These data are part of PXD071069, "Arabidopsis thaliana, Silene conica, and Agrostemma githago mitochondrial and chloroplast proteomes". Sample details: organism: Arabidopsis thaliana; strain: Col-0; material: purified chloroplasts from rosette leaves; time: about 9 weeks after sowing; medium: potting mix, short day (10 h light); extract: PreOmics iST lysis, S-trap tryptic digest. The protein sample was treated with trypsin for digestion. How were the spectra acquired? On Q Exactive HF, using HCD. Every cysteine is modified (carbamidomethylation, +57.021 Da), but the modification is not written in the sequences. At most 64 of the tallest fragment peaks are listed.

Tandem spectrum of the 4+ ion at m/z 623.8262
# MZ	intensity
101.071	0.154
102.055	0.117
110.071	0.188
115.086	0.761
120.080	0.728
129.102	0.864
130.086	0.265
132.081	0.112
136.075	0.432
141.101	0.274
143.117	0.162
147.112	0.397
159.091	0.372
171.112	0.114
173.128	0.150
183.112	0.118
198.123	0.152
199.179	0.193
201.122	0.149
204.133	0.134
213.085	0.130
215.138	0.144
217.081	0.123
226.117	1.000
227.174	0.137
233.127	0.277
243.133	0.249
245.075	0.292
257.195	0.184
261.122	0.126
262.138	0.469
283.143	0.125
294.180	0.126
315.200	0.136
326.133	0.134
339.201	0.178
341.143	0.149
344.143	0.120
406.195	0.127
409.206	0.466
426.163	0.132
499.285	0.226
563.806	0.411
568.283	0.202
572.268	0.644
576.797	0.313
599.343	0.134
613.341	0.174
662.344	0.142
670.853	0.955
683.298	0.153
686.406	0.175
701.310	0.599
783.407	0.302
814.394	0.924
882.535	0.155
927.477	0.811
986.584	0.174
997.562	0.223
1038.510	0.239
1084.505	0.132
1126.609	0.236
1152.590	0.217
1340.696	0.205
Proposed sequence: KKPTLNSLDEVDPQLLEYFDK
Confidence: 99%
Molecular formula: C113H178N26O37
Precursor error: -3.6 ppm
Backbone bonds with an ion: 13 of 20
Neutral mass: 2491.276 Da
Order not fixed by the main ion series: P3-L8, P13-Q14
Assigned peaks: imm Q at 101.071 | imm E at 102.055 | imm F at 120.080 | b2++ at 129.102 | y1-NH3 at 130.086 | imm Y at 136.075 | y1 at 147.112 | int(SL-CO) at 173.128 | int(SL-H2O) at 183.112 | int(PQ-CO) at 198.123 | int(LL-CO) at 199.179 | int(SL) at 201.122 | int(DP) at 213.085 | int(TL) at 215.138 | int(DE-CO) at 217.081 | int(PQ) at 226.117 | int(LL) at 227.174 | int(LE) at 243.133 | int(DE) at 245.075 | b2 at 257.195 | y2 at 262.138 | int(DEV-H2O) at 326.133 | int(PQL) at 339.201 | int(DPQ) at 341.143 | int(DEV) at 344.143 | int(LEY) at 406.195 | y3 at 409.206 | int(YFD) at 426.163 | b9++ at 499.285 | b10++ at 563.806 | y9-NH3++ at 568.283 | y4 at 572.268 | y9++ at 576.797 | b11++ at 613.341 | b12-NH3++ at 662.344 | b12++ at 670.853 | y5-H2O at 683.298 | y5 at 701.310 | b14++ at 783.407 | y6 at 814.394 | b8 at 882.535 | y7 at 927.477 | b9 at 997.562 | y8-NH3 at 1038.510 | b10 at 1126.609 | y9 at 1152.590 | b12 at 1340.696